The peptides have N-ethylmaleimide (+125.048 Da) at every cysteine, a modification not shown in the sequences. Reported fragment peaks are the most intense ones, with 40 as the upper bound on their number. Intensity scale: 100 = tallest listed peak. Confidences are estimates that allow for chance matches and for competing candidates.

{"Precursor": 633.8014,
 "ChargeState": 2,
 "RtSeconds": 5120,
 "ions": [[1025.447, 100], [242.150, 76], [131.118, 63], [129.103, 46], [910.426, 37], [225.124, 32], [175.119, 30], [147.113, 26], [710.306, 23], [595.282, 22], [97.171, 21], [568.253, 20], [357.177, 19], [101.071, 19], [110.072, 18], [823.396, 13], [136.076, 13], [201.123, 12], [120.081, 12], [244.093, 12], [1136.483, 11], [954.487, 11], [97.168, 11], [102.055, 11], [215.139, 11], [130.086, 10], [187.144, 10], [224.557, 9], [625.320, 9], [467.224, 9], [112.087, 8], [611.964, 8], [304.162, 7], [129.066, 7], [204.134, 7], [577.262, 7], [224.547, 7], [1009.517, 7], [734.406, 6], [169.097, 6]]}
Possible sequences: {"LQDSLDQYER": "very high"}
Formula: C53H83N15O21
Theoretical neutral mass: 1265.5888 Da
Bond coverage: 9 of 9
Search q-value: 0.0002
Protein match: LD33793p (Dmel\CG8379, Q7KSU3)
Location: 624-633
Organism: Drosophila melanogaster
Neutral mass: 1265.588 Da
Residues whose order the peaks leave open: none
Matched peaks: 1025.447 -> y8 | 242.150 -> b2 | 910.426 -> y7 | 225.124 -> b2-NH3 | 175.119 -> y1 | 710.306 -> y5 | 595.282 -> y4 | 568.253 -> y9-H2O²⁺ | 357.177 -> b3 | 101.071 -> Q immonium | 823.396 -> y6 | 136.076 -> Y immonium | 201.123 -> int SL | 244.093 -> int QD | 1136.483 -> y9-NH3 | 102.055 -> E immonium | 467.224 -> y3 | 112.087 -> R-NH3 immonium | 304.162 -> y2 | 577.262 -> y9²⁺

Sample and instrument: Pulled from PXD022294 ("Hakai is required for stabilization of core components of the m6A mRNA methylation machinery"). This one is from Drosophila melanogaster. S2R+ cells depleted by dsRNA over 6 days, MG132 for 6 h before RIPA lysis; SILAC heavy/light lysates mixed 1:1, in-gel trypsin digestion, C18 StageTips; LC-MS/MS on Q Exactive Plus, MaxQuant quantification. Conditions of this sample: strain: S2R+; material: cells; genotype: control knockdown (lacZ dsRNA). Enzymatic digestion was performed using trypsin. Fragmentation: HCD; instrument: Q Exactive Plus.